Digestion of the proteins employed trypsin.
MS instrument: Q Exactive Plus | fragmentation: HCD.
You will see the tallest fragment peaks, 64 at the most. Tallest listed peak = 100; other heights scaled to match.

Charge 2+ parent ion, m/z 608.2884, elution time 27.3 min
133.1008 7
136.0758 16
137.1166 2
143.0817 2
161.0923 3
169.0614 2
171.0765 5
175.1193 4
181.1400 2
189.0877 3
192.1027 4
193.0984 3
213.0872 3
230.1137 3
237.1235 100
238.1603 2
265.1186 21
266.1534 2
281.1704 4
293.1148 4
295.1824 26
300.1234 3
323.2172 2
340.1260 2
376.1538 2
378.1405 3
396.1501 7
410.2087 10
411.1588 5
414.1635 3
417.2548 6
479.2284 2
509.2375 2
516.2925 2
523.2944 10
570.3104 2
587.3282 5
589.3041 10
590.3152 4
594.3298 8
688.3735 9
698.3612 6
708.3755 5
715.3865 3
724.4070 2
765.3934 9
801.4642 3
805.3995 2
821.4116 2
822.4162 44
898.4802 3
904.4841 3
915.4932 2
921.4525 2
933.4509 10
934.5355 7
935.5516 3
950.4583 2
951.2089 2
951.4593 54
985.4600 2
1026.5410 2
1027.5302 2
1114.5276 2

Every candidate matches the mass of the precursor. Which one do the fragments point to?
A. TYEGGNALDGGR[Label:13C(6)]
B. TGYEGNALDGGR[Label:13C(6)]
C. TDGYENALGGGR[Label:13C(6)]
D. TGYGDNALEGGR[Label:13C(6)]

Option: A; peptide: TYEGGNALDGGR[Label:13C(6)]. Matches (b and y ions) = 12 for A, 9 for B, 4 for C and 4 for D.

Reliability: very strong, 99%
Assigned peaks: 136.08 imm. Y; 181.14 y1; 237.12 a2; 238.16 y2; 265.12 b2; 293.11 int(YE); 295.18 y3; 376.15 b3-18; 410.21 y4; 523.29 y5; 594.33 y6; 708.38 y7; 765.39 y8; 805.40 y9-17; 822.42 y9; 933.45 y10-18; 951.46 y10; 1114.53 y11